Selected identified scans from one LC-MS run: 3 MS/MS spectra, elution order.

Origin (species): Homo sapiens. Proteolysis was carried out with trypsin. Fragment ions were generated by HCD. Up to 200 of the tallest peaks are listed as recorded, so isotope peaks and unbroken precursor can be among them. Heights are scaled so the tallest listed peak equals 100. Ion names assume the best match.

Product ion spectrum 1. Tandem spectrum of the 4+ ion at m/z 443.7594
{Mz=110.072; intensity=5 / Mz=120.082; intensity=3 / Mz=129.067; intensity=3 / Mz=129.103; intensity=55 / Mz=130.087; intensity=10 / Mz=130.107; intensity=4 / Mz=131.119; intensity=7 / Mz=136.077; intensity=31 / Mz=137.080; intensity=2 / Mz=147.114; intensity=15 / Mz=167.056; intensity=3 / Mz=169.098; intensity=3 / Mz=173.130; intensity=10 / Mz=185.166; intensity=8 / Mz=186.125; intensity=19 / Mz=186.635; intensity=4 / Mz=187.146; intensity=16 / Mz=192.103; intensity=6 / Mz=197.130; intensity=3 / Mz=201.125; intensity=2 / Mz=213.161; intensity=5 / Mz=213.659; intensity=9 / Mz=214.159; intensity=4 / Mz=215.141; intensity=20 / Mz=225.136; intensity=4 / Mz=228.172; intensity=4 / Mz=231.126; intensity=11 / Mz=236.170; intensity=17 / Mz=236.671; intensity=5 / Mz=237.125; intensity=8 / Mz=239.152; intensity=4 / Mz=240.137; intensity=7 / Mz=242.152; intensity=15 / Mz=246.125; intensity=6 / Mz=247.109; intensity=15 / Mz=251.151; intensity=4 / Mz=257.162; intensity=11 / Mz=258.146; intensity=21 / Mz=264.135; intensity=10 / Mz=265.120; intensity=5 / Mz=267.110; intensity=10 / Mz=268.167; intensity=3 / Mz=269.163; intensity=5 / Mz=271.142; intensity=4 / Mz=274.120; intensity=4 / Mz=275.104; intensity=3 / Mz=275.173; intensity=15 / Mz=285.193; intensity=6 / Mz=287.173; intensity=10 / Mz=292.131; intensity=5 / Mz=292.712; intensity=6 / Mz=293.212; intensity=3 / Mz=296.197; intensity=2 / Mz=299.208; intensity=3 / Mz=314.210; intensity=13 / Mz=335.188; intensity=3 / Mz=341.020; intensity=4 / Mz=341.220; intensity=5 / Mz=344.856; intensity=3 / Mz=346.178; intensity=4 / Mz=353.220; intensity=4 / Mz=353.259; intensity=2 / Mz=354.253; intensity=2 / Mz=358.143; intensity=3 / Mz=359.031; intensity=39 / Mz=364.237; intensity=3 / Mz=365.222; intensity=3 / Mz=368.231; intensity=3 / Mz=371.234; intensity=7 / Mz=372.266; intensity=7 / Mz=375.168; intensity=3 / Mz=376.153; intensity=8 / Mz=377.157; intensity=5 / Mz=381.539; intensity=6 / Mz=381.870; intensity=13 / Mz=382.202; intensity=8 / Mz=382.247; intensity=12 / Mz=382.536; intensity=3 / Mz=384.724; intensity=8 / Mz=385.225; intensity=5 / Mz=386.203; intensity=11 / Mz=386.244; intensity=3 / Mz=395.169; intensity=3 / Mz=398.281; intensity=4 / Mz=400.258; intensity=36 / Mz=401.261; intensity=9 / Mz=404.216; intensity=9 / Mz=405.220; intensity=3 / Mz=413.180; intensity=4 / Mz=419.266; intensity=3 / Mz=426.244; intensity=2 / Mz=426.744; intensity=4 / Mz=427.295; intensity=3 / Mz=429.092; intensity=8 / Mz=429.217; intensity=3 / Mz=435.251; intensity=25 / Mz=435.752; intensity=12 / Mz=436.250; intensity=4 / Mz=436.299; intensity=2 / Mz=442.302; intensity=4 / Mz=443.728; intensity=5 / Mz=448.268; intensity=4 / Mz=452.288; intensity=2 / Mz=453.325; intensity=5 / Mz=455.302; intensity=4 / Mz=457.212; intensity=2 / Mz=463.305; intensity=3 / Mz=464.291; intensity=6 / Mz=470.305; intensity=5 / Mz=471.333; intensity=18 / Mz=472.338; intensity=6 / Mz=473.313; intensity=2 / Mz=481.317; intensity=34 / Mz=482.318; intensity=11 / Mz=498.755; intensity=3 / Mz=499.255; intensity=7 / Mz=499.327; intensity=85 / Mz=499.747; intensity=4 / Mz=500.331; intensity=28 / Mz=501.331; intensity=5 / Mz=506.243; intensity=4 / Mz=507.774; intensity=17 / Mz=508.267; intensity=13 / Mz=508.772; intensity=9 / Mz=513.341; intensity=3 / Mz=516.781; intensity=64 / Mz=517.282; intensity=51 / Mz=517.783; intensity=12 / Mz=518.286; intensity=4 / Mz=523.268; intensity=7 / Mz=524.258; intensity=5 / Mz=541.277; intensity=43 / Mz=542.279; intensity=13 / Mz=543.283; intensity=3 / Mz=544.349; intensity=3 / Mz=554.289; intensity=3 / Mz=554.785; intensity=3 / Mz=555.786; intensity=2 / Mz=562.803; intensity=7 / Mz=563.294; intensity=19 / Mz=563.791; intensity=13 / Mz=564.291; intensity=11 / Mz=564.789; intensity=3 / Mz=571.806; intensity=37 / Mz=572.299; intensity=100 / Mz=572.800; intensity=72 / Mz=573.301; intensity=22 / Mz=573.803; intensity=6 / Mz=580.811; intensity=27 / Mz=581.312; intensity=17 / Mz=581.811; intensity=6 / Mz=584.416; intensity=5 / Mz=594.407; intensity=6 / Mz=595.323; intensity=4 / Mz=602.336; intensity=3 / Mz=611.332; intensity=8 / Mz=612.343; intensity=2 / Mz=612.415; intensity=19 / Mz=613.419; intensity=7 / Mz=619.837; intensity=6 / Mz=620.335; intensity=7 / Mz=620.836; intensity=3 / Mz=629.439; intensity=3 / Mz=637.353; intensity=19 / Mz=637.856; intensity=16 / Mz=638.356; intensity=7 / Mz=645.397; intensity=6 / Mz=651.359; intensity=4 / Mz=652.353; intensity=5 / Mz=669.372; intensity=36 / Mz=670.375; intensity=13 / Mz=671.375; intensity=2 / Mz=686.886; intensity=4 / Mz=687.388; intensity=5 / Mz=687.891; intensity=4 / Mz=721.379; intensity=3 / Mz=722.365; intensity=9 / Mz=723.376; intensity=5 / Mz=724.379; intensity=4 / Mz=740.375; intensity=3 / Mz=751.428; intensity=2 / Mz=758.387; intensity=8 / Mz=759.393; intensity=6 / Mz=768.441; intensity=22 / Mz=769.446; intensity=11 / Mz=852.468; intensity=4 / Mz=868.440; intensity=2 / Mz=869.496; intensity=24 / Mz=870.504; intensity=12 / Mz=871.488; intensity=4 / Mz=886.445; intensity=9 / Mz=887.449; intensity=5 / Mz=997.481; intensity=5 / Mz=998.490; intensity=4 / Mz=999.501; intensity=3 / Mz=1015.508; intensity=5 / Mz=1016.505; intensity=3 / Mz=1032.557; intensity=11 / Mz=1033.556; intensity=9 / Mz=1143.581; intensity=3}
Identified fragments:
| m/z | ion |
|---|---|
| 147.114 | y1 +K |
| 275.173 | y2 +Q |
| 404.216 | y3 +E |
| 541.277 | y4 +H |
| 271.142 | y4(2+) |
| 669.372 | y5 +K |
| 335.188 | y5(2+) |
| 768.441 | y6 +V |
| 384.724 | y6(2+) |
| 869.496 | y7 +T |
| 435.251 | y7(2+) |
| 1032.557 | y8 +Y |
| 516.781 | y8(2+) |
| 344.856 | y8(3+) |
| 580.811 | y9(2+) +Q |
| 637.353 | y10(2+) +I |
| 686.886 | y11(2+) +V |
| 186.125 | b2 +GK |
| 287.173 | b3 +T |
| 400.258 | b4 +L |
| 499.327 | b5 +V |
| 612.415 | b6 +I |
| 129.103 | y1-H2O |
| 130.087 | y1-NH3 |
| 257.162 | y2-H2O |
| 258.146 | y2-NH3 |
| 386.203 | y3-H2O |
| 523.268 | y4-H2O |
| 651.359 | y5-H2O |
| 852.468 | y7-NH3 |
| 426.244 | y7-H2O(2+) |
| 507.774 | y8-H2O(2+) |
| 508.267 | y8-NH3(2+) |
| 1143.581 | y9-NH3 |
| 571.806 | y9-H2O(2+) |
| 572.299 | y9-NH3(2+) |
| 169.098 | b2-NH3 |
| 269.163 | b3-H2O |
| 382.247 | b4-H2O |
| 481.317 | b5-H2O |
| 594.407 | b6-H2O |
| 372.266 | a4 |
| 471.333 | a5 |
| 584.416 | a6 |
| 173.130 | TV-CO internal |
| 185.166 | LV-CO internal |
| 187.146 | TL-CO internal |
| 197.130 | TL-H2O internal |
| 201.125 | TV internal |
| 213.161 | LV internal |
| 214.159 | IQ-CO internal |
| 215.141 | TL internal |
| 228.172 | VK internal |
| 237.125 | YT-CO internal |
| 242.152 | IQ internal |
| 247.109 | YT-H2O internal |
| 264.135 | QY-CO internal |
| 265.120 | YT internal |
| 267.110 | HE internal |
| 292.131 | QY internal |
| 296.197 | TLV-H2O internal |
| 314.210 | TLV internal |
| 341.220 | VIQ internal |
| 377.157 | HEQ-H2O internal |
| 395.169 | HEQ internal |
| 427.295 | TLVI internal |
| 442.302 | KTLV internal |
| 110.072 | imm. H |
| 136.077 | imm. Y |
| 130.107 | y1-H2O isotope |
| 137.080 | imm. Y isotope |
| 385.225 | y6(2+) isotope |
| 401.261 | b4 isotope |
| 405.220 | y3 isotope |
| 435.752 | y7(2+) isotope |
| 436.250 | y7(2+) 2nd isotope |
| 472.338 | a5 isotope |
| 482.318 | b5-H2O isotope |
| 500.331 | b5 isotope |
| 501.331 | b5 2nd isotope |
| 508.772 | y8-NH3(2+) isotope |
| 517.282 | y8(2+) isotope |
| 517.783 | y8(2+) 2nd isotope |
| 518.286 | y8(2+) 3rd isotope |
| 542.279 | y4 isotope |
| 543.283 | y4 2nd isotope |
| 572.800 | y9-NH3(2+) isotope |
| 573.301 | y9-NH3(2+) 2nd isotope |
| 573.803 | y9-NH3(2+) 3rd isotope |
| 581.312 | y9(2+) isotope |
| 581.811 | y9(2+) 2nd isotope |
| 613.419 | b6 isotope |
| 637.856 | y10(2+) isotope |
| 638.356 | y10(2+) 2nd isotope |
| 670.375 | y5 isotope |
| 671.375 | y5 2nd isotope |
| 687.388 | y11(2+) isotope |
| 687.891 | y11(2+) 2nd isotope |
| 769.446 | y6 isotope |
| 870.504 | y7 isotope |
| 1033.556 | y8 isotope |
Likeliest peptide: GKTLVIQYTVKHEQK (99%)
PTMs: none
Bonds covered: 13 of 14
Species: Homo sapiens
Observed mass: 1771.008 Da

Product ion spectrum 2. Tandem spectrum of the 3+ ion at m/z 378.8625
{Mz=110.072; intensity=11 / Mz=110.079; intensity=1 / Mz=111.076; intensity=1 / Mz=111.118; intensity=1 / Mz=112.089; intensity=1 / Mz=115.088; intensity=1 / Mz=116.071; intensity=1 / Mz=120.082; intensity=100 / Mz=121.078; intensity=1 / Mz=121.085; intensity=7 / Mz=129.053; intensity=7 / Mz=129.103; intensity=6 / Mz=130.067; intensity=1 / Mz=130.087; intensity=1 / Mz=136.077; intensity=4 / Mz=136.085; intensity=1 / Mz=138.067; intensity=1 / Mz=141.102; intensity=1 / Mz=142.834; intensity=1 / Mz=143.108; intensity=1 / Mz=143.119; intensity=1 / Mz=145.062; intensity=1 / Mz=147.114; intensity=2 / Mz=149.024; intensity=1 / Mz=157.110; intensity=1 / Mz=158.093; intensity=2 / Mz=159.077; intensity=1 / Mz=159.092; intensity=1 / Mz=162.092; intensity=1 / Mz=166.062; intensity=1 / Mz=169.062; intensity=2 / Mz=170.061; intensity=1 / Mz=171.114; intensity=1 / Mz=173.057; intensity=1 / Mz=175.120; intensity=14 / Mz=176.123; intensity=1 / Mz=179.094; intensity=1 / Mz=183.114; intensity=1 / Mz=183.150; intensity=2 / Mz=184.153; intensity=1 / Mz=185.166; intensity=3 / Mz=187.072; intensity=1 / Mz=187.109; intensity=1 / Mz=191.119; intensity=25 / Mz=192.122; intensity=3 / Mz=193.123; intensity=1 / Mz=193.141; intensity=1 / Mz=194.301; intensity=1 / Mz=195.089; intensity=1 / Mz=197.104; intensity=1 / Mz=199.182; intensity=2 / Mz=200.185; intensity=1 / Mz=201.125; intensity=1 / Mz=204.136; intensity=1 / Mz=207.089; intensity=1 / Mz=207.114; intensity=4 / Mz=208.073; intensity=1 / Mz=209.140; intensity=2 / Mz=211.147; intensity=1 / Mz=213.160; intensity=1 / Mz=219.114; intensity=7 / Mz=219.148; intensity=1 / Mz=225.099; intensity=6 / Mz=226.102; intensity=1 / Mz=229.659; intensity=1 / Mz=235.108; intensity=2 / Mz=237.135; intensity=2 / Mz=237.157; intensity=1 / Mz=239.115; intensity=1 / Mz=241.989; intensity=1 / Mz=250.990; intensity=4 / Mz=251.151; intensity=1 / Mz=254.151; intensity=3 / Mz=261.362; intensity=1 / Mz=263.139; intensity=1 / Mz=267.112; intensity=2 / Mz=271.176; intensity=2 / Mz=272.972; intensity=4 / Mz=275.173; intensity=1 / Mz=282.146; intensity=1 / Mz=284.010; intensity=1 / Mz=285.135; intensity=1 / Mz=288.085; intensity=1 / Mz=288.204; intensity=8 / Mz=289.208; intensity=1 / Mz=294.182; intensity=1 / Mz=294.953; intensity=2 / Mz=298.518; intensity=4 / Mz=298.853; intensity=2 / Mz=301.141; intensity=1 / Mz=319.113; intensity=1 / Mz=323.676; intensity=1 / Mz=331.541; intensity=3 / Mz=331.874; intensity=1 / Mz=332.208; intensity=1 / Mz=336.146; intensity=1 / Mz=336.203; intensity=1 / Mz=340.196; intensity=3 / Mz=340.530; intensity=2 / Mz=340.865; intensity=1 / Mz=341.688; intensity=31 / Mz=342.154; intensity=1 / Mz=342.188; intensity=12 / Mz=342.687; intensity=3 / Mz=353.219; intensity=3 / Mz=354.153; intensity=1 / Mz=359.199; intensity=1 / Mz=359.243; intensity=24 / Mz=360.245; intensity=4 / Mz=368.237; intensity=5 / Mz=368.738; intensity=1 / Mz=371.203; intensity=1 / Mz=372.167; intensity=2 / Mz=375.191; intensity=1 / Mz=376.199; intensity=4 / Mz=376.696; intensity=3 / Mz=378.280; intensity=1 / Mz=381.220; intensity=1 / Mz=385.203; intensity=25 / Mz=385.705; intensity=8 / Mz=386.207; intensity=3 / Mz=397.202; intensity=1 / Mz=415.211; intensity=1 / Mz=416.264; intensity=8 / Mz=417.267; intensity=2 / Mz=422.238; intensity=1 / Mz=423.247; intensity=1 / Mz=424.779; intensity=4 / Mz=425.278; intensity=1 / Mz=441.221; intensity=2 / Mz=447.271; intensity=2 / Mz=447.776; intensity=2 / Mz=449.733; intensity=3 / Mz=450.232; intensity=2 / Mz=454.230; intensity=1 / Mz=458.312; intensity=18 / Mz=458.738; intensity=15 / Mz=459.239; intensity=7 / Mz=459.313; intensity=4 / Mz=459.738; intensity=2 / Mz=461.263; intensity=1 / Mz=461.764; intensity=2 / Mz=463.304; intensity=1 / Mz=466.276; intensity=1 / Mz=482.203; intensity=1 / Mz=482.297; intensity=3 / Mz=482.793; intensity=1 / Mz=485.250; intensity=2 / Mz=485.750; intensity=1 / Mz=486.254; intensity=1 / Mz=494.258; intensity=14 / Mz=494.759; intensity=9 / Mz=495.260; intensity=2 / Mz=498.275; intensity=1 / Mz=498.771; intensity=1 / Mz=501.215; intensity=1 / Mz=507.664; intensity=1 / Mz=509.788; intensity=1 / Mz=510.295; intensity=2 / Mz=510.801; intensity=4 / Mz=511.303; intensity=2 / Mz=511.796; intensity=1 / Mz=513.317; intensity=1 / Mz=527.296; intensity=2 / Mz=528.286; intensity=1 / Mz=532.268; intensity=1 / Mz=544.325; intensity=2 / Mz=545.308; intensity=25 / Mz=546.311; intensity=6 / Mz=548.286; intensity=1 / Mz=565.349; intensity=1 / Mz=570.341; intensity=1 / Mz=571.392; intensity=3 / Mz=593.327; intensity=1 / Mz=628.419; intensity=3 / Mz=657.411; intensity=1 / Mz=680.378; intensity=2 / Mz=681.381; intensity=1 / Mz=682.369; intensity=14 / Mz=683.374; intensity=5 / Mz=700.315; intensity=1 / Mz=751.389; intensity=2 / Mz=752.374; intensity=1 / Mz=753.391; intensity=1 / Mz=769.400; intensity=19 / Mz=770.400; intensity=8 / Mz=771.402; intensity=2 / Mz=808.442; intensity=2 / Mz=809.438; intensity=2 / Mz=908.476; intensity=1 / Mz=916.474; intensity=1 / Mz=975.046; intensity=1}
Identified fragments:
| m/z | ion |
|---|---|
| 175.120 | y1 +R |
| 288.204 | y2 +L |
| 416.264 | y3 +Q |
| 545.308 | y4 +E |
| 682.369 | y5 +H |
| 341.688 | y5(2+) |
| 769.400 | y6 +S |
| 385.203 | y6(2+) |
| 916.474 | y7 +F |
| 458.738 | y7(2+) |
| 494.258 | y8(2+) +A |
| 219.114 | b2 +FA |
| 157.110 | y1-H2O |
| 158.093 | y1-NH3 |
| 271.176 | y2-NH3 |
| 527.296 | y4-H2O |
| 528.286 | y4-NH3 |
| 751.389 | y6-H2O |
| 752.374 | y6-NH3 |
| 376.199 | y6-H2O(2+) |
| 449.733 | y7-H2O(2+) |
| 485.250 | y8-H2O(2+) |
| 191.119 | a2 |
| 197.104 | SH-CO internal |
| 207.089 | SH-H2O internal |
| 207.114 | FS-CO internal |
| 225.099 | SH internal |
| 235.108 | FS internal |
| 239.115 | HE-CO internal |
| 267.112 | HE internal |
| 372.167 | FSH internal |
| 482.203 | SHEQ internal |
| 501.215 | FSHE internal |
| 110.072 | imm. H |
| 112.089 | imm. R-NH3 |
| 120.082 | imm. F |
| 111.076 | imm. H isotope |
| 121.085 | imm. F isotope |
| 176.123 | y1 isotope |
| 192.122 | a2 isotope |
| 193.123 | a2 2nd isotope |
| 226.102 | SH internal isotope |
| 289.208 | y2 isotope |
| 342.188 | y5(2+) isotope |
| 342.687 | y5(2+) 2nd isotope |
| 385.705 | y6(2+) isotope |
| 386.207 | y6(2+) 2nd isotope |
| 417.267 | y3 isotope |
| 450.232 | y7-H2O(2+) isotope |
| 459.239 | y7(2+) isotope |
| 459.738 | y7(2+) 2nd isotope |
| 485.750 | y8-H2O(2+) isotope |
| 486.254 | y8-H2O(2+) 2nd isotope |
| 494.759 | y8(2+) isotope |
| 495.260 | y8(2+) 2nd isotope |
| 546.311 | y4 isotope |
| 683.374 | y5 isotope |
| 770.400 | y6 isotope |
| 771.402 | y6 2nd isotope |
Likeliest peptide: FAFSHEQLR (99%)
PTMs: none
Bonds covered: 8 of 8
Species: Homo sapiens
Observed mass: 1133.566 Da

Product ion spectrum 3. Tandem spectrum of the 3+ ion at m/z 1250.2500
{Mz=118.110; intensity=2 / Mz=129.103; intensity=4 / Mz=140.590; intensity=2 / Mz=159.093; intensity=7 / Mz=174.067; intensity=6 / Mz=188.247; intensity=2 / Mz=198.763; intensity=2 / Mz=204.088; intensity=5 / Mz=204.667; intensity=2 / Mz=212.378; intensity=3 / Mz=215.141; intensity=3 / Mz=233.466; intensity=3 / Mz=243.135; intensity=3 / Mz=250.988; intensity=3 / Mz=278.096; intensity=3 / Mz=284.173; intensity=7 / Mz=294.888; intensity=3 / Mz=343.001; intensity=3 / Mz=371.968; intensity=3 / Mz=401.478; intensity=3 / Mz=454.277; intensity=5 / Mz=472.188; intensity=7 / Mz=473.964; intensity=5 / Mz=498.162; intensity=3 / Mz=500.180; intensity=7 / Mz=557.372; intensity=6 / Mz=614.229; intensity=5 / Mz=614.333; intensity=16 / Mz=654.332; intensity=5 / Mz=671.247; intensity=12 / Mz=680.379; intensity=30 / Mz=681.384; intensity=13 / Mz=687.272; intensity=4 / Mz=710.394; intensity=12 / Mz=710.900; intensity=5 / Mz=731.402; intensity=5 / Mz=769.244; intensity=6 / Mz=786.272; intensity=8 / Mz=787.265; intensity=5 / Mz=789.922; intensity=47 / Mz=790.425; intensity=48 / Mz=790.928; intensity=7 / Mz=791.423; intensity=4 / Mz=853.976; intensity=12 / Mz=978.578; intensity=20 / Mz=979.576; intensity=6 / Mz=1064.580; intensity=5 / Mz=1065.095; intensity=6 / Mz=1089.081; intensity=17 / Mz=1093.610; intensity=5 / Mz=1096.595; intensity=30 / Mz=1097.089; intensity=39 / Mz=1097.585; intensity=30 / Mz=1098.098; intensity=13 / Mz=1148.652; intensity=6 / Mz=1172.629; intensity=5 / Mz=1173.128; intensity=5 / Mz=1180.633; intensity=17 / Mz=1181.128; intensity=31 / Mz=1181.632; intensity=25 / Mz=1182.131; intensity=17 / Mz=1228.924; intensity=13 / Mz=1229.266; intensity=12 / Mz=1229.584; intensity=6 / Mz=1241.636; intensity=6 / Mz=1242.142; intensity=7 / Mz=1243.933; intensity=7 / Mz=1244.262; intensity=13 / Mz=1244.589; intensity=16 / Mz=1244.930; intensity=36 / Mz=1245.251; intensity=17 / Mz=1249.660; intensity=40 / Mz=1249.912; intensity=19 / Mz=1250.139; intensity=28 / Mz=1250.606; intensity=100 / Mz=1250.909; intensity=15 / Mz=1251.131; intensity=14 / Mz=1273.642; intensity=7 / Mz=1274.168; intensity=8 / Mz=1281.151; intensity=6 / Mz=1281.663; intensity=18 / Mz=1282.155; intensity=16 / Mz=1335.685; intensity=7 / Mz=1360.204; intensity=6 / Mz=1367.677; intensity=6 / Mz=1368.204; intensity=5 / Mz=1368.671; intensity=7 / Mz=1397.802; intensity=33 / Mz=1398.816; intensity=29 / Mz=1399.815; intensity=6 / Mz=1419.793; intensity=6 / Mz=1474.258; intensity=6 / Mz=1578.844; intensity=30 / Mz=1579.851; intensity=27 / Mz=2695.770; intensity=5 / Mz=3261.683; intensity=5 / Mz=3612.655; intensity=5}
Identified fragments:
| m/z | ion |
|---|---|
| 284.173 | y2 +HK |
| 454.277 | y4 +GI |
| 680.379 | y6 +PE |
| 978.578 | y9 +GLK |
| 1093.610 | y10 +D |
| 1578.844 | y14 |
| 789.922 | y14(2+) |
| 853.976 | y15(2+) +K |
| 1096.595 | y19(2+) |
| 1180.633 | y21(2+) +PA |
| 129.103 | y1-H2O |
| 500.180 | b4-NH3 |
| 614.229 | b5-NH3 |
| 671.247 | b6-NH3 |
| 786.272 | b7-NH3 |
| 614.333 | PM[+15.9949]LQK internal |
| 654.332 | PAPM[+15.9949]LQ internal |
| 159.093 | imm. W |
| 681.384 | y6 isotope |
| 790.425 | y14(2+) isotope |
| 790.928 | y14(2+) 2nd isotope |
| 791.423 | y14(2+) 3rd isotope |
| 979.576 | y9 isotope |
| 1097.089 | y19(2+) isotope |
| 1097.585 | y19(2+) 2nd isotope |
| 1181.128 | y21(2+) isotope |
| 1181.632 | y21(2+) 2nd isotope |
| 1182.131 | y21(2+) 3rd isotope |
| 1579.851 | y14 isotope |
Likeliest peptide: QSDWNGDLDGDWPAPM[+15.9949]LQKPPYQDGLKPEGIHK (90%)
PTMs: oxidation on M16
Bonds covered: 9 of 32
Species: Homo sapiens
Observed mass: 3747.728 Da